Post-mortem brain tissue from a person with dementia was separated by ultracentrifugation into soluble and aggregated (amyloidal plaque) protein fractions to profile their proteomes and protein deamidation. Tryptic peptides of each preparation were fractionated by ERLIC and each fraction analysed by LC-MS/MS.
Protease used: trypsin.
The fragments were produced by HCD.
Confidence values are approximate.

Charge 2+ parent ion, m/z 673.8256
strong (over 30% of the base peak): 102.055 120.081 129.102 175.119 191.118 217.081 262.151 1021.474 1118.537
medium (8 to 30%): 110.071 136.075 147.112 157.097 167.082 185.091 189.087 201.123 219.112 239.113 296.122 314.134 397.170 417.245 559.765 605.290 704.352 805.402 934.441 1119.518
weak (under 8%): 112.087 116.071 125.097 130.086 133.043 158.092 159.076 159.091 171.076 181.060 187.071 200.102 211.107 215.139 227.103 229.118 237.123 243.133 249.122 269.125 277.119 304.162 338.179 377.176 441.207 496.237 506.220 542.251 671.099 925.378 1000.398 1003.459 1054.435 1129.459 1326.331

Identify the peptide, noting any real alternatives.
[Acetyl]-SVPSETVVEDSR
P(correct): 99%

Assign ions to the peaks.
175.119 → y1
262.151 → y2
1118.537 → y10
102.055 → a1
1021.474 → y9
805.402 → y7
605.290 → y5
296.122 → PSE-H2O internal
934.441 → y8
201.123 → a2
704.352 → y6
314.134 → PSE internal
559.765 → y10²⁺
211.107 → b2-H2O
506.220 → y4
377.176 → y3
229.118 → b2
112.087 → imm(R-NH3)
1003.459 → y9-H2O
542.251 → b5
158.092 → y1-NH3

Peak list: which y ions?
y1, y2, y3, y4, y5, y6, y7, y8, y9 and y10.